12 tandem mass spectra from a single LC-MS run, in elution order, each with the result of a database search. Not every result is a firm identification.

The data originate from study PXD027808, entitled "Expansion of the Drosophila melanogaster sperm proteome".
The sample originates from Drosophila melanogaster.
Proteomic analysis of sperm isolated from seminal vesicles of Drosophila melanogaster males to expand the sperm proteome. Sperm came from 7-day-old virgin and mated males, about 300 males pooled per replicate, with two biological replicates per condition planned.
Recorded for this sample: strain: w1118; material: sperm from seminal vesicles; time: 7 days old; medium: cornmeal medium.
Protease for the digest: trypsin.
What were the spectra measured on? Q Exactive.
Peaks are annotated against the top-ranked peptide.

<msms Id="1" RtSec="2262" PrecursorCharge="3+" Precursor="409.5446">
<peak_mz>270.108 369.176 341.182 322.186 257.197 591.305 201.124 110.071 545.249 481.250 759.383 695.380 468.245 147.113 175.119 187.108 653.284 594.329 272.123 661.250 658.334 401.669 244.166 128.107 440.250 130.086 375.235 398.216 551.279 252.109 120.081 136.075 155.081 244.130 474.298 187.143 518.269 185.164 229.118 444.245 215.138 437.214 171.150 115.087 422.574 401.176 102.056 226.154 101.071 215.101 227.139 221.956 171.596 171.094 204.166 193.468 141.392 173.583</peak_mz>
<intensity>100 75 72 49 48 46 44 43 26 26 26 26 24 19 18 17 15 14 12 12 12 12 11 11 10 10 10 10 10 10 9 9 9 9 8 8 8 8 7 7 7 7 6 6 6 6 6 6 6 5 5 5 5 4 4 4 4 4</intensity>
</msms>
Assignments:
mz,ion
110.071,H immonium
130.086,y1-NH3
147.113,y1
155.081,b2
270.108,b3
272.123,internal GDV
341.182,a4
369.176,b4
398.216,y3
440.250,a5
468.245,b5
481.250,y4-CH4SO
545.249,y4
551.279,b6-H2O
658.334,y5
695.380,y6-CH4SO
759.383,y6
Interpretation: PGDVVTLM[Oxidation]NHK
Certainty: 0.99

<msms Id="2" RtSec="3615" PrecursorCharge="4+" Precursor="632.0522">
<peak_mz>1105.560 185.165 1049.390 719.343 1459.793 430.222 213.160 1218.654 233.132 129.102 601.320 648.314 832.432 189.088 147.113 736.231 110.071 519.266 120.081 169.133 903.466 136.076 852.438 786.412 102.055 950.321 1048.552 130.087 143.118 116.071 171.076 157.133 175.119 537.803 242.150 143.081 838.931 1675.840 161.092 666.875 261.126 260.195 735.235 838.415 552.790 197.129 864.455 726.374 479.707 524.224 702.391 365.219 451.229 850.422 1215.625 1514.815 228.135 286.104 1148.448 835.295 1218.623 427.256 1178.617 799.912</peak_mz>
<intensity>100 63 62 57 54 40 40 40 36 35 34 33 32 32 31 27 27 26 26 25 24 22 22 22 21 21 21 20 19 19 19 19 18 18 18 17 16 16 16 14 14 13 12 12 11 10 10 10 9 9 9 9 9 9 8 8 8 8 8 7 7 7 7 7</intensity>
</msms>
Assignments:
mz,ion
102.055,E immonium
110.071,H immonium
120.081,F immonium
129.102,y1-H2O
130.087,y1-NH3
136.076,Y immonium
147.113,y1
197.129,b2-CH4SO
233.132,a2
260.195,y2
261.126,b2
601.320,y5
726.374,y13++
799.912,y14++
850.422,y15++
1215.625,y11
Interpretation: M[Oxidation]LEN[Deamidated]GTYTFHVDTVGNKPDELK
Certainty: 0.85

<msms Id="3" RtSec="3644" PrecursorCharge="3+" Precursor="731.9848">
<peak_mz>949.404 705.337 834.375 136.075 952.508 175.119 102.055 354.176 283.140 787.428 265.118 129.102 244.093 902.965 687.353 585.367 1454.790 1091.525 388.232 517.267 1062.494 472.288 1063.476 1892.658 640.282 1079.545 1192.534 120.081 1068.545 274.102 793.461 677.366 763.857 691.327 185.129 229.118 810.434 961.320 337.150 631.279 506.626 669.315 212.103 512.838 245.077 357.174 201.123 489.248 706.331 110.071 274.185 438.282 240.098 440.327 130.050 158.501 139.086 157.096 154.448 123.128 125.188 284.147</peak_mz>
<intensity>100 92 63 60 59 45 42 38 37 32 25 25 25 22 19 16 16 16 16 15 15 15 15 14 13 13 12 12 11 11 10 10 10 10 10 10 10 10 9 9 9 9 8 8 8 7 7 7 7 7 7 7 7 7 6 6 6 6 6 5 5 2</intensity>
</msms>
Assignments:
mz,ion
102.055,E immonium
136.075,Y immonium
175.119,y1
201.123,internal LD-CO
212.103,b2
229.118,internal LD
244.093,internal NE
245.077,internal DE
274.185,y2
283.140,b3
337.150,b4-NH3
354.176,b4
388.232,y3
517.267,y4
631.279,b6
705.337,y6
834.375,y7
949.404,y8
1062.494,y9
Interpretation: [Delta:H(2)C(2)]-QGAAYNENEELDEGMENVR
Certainty: 0.90

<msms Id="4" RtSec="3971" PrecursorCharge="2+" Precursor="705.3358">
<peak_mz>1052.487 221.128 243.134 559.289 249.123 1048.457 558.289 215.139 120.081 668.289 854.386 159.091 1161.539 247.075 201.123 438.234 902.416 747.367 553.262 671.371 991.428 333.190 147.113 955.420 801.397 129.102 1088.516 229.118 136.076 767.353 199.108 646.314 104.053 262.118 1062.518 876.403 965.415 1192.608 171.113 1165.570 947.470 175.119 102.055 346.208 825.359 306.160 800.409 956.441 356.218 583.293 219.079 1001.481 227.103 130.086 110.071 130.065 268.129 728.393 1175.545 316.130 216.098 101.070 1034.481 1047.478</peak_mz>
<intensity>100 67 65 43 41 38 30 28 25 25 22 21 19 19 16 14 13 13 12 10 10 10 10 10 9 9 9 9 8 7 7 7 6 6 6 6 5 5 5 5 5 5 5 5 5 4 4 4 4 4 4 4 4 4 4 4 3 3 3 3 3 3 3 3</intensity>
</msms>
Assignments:
mz,ion
102.055,E immonium
120.081,F immonium
129.102,y1-H2O
130.086,y1-NH3
147.113,y1
159.091,W immonium
221.128,a2
249.123,b2
333.190,y2
559.289,y4
646.314,y5
747.367,y6
876.403,y7
991.428,y8
1048.457,y9
1161.539,y10
Interpretation: TFLGN[Deamidated]ETSPEWK
Certainty: 0.99

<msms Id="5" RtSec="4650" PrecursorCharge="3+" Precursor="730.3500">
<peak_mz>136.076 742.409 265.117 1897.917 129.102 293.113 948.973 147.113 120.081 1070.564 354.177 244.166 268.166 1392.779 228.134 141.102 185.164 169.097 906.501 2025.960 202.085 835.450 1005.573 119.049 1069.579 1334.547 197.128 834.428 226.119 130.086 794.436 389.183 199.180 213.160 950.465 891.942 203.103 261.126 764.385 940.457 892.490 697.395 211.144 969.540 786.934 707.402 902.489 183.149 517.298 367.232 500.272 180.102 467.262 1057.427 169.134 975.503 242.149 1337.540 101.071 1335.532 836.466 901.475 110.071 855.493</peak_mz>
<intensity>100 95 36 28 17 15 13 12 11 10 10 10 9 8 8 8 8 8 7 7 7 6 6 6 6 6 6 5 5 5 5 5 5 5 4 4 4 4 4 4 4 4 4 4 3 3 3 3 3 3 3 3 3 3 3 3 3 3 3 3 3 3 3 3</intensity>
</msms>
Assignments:
mz,ion
101.071,Q immonium
129.102,y1-H2O
130.086,y1-NH3
136.076,Y immonium
147.113,y1
183.149,internal IP-CO
211.144,internal IP
226.119,internal PQ
228.134,internal NI
242.149,internal QL
265.117,a2
293.113,b2
354.177,internal PQQ
467.262,internal IPQQ
500.272,y4-NH3
517.298,y4
742.409,y6
834.428,y14++
855.493,y7
891.942,y15++
940.457,y16-NH3++
948.973,y16++
969.540,y8
1057.427,b9
1334.547,b11
2025.960,y17
Interpretation: YENDGELTLYNIPQQLEK with a sodium ion in place of a proton (+21.982 Da) (unlocalised)
Certainty: 0.90

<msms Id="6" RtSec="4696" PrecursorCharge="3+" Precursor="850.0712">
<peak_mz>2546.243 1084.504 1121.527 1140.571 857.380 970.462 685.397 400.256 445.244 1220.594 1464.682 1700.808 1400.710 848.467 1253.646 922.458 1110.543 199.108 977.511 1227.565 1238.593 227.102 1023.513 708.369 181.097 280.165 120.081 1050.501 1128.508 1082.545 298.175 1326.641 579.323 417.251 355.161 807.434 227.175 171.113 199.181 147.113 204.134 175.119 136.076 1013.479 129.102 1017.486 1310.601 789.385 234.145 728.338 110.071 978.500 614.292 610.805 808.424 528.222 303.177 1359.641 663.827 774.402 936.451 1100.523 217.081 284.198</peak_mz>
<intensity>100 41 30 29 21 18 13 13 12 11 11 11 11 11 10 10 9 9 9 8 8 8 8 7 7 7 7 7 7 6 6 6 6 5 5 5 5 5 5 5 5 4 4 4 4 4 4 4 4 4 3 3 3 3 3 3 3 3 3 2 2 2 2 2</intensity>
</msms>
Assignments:
mz,ion
136.076,Y immonium
175.119,y1
303.177,y2
355.161,internal PEQ
528.222,b4
579.323,y4
610.805,y10-H2O++
708.369,y5
728.338,b6
807.434,y6
857.380,b7
922.458,y7
970.462,b8
1023.513,y8
1084.504,b9
1110.543,y9
1220.594,y10-H2O
1238.593,y10
1310.601,b11
1464.682,y12
Interpretation: C[Pyro-carbamidomethyl]RLDSLEINPEQSTDVEYLQR
Certainty: 0.70

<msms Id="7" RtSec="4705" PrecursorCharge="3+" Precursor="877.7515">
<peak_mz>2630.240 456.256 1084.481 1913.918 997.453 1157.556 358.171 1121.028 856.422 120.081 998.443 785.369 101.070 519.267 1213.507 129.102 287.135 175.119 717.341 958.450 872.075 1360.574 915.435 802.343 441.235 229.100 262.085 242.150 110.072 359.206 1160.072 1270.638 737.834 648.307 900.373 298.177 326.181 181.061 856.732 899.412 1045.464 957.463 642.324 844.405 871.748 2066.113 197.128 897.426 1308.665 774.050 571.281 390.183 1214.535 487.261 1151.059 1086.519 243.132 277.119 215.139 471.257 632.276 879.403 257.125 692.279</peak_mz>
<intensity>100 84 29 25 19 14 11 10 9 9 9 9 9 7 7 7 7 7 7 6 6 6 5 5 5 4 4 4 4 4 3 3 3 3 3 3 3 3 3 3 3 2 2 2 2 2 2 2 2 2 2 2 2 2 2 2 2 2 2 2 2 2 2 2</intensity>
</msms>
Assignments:
mz,ion
110.072,H immonium
120.081,F immonium
175.119,y1
298.177,internal VPT
326.181,b3-CH4SO
390.183,b3
441.235,internal PTLE
519.267,y4
648.307,y5
717.341,b6
785.369,y6
871.748,prec-NH3+++
872.075,prec-NH3+++ isotope
897.426,b8-H2O
915.435,b8
957.463,y16++
997.453,y8
1084.481,y9
1121.028,y19++
1157.556,b10
1213.507,y10
1270.638,b11
1360.574,y11
1913.918,y16
2630.240,prec
Interpretation: KNM[Oxidation]PMVPTLELFESPDHEGWTR at M+1
Certainty: 0.98

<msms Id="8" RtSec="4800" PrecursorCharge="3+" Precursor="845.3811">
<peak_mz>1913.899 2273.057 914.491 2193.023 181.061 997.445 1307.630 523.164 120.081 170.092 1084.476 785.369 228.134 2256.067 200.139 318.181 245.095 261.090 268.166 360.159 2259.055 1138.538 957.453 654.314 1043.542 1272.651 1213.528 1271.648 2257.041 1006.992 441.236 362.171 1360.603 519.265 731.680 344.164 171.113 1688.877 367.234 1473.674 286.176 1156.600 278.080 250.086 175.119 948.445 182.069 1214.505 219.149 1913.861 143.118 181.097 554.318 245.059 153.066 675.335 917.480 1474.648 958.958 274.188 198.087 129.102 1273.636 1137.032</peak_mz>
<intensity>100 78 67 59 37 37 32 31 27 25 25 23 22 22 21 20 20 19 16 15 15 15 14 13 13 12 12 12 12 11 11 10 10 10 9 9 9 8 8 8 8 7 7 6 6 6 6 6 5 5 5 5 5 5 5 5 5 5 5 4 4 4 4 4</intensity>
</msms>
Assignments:
mz,ion
120.081,F immonium
175.119,y1
250.086,a2
278.080,b2
344.164,internal PM[Oxidation]V
441.236,internal PTLE
519.265,y4
554.318,internal PTLEL
785.369,y6
948.445,y16-H2O++
957.453,y16++
997.445,y8
1006.992,y17++
1084.476,y9
1213.528,y10
1360.603,y11
1473.674,y12
1913.899,y16
2257.041,y19
Interpretation: NM[Dioxidation]PM[Oxidation]VPTLELFESPDHEGWTR
Certainty: 0.75
Next best: NM[Dioxidation]P[Oxidation]MVPTLELFESPDHEGWTR - 0.15

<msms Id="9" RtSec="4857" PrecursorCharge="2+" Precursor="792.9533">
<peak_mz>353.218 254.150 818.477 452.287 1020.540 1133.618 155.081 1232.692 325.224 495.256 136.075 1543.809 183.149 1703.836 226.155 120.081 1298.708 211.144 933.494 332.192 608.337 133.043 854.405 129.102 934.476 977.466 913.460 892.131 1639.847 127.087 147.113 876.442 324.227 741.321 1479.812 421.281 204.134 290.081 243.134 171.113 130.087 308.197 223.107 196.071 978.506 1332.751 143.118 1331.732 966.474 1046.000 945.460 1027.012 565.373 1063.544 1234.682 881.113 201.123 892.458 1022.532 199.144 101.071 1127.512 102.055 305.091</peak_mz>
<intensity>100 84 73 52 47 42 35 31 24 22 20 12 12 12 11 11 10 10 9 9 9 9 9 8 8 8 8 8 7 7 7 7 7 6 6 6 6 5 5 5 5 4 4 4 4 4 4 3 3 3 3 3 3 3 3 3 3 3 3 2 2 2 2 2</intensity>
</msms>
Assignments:
mz,ion
101.071,Q immonium
127.087,a2
129.102,y1-H2O
130.087,y1-NH3
136.075,Y immonium
147.113,y1
155.081,b2
183.149,internal PL-CO
199.144,internal VV
201.123,internal LS
211.144,internal PL
226.155,a3
254.150,b3
324.227,internal PLL
325.224,a4
332.192,y3
353.218,b4
452.287,b5
495.256,y4
565.373,b6
608.337,y5
818.477,y7
1020.540,y9
1133.618,y10
1232.692,y11
Interpretation: [Delta:H(2)C(2)]-AGVVVLSDPLLYGQK
Certainty: 0.90

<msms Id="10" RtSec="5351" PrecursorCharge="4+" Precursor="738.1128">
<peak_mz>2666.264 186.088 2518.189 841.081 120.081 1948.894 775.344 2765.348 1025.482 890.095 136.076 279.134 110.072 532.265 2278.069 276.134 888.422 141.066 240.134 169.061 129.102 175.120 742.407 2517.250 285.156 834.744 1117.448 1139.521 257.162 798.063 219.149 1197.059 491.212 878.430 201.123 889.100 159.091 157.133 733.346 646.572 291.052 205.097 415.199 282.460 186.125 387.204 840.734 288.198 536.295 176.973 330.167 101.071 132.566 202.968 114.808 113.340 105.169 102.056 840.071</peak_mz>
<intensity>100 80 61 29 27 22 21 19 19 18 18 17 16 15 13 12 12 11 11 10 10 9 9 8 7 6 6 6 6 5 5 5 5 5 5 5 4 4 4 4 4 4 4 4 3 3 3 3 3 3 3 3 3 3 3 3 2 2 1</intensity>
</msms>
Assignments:
mz,ion
101.071,Q immonium
102.056,E immonium
110.072,H immonium
120.081,F immonium
159.091,W immonium
169.061,b2-NH3
175.120,y1
186.088,b2
205.097,internal FG
257.162,a3
276.134,internal FGA
285.156,b3
330.167,internal LTD
415.199,b4-NH3
532.265,y4
775.344,y6
840.071,y21+++
888.422,y7
889.100,y22+++
1025.482,y8
2518.189,y21
Interpretation: ANVFGALTDLKQDFFEQHIQN[Deamidated]GNWR
Certainty: 0.90

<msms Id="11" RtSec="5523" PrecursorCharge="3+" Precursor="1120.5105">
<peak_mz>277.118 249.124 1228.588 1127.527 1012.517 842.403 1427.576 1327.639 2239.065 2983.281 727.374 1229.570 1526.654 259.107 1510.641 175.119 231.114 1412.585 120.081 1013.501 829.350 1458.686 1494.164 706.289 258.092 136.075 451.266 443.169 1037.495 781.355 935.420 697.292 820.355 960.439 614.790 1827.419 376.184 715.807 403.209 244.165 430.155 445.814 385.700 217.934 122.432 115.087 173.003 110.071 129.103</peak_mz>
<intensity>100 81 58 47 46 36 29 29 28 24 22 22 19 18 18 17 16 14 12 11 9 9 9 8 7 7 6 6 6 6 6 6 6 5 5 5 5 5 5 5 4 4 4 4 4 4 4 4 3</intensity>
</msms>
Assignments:
mz,ion
110.071,H immonium
120.081,F immonium
136.075,Y immonium
175.119,y1
231.114,internal VM
249.124,a2
258.092,internal PC[Carbamidomethyl]
259.107,b2-H2O
277.118,b2
376.184,b3
443.169,internal PC[Carbamidomethyl]GQ
451.266,y3
614.790,y10++
727.374,y5
842.403,y6
1012.517,y8
1127.527,y9
1228.588,y10
1327.639,y11
1458.686,y12
Interpretation: EFVPC[Carbamidomethyl]GQWM[Oxidation]HIDATNVMVTN[Deamidated]GIDFEYLR
Certainty: 0.60
Next best: EFVP[Oxidation]C[Carbamidomethyl]GQWMHIDATNVMVTN[Deamidated]GIDFEYLR - 0.20; EFVPC[Carbamidomethyl]GQW[Oxidation]MHIDATNVMVTN[Deamidated]GIDFEYLR - 0.05

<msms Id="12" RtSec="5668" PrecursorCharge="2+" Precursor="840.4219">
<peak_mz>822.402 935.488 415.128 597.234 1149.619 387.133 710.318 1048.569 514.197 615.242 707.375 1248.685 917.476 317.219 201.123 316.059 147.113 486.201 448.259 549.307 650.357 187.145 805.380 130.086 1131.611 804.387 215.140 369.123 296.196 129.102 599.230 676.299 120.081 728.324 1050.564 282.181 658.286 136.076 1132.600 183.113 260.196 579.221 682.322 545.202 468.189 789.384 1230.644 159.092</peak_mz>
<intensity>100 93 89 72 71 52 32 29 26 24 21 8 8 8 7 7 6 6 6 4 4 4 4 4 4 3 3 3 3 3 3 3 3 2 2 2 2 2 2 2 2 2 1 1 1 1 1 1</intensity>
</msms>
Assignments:
mz,ion
129.102,y1-H2O
130.086,y1-NH3
147.113,y1
183.113,internal VT-H2O
187.145,internal TL-CO
201.123,internal VT
215.140,internal TL
260.196,y2
317.219,y3
448.259,y4
549.307,y5
650.357,y6
707.375,y7
804.387,y8-H2O
805.380,y8-NH3
822.402,y8
917.476,y9-H2O
935.488,y9
1048.569,y10
1131.611,y11-H2O
1132.600,y11-NH3
1149.619,y11
1248.685,y12
Interpretation: C[Carbamidomethyl]GDVVTLLN[Deamidated]GTTMGIK
Certainty: 0.99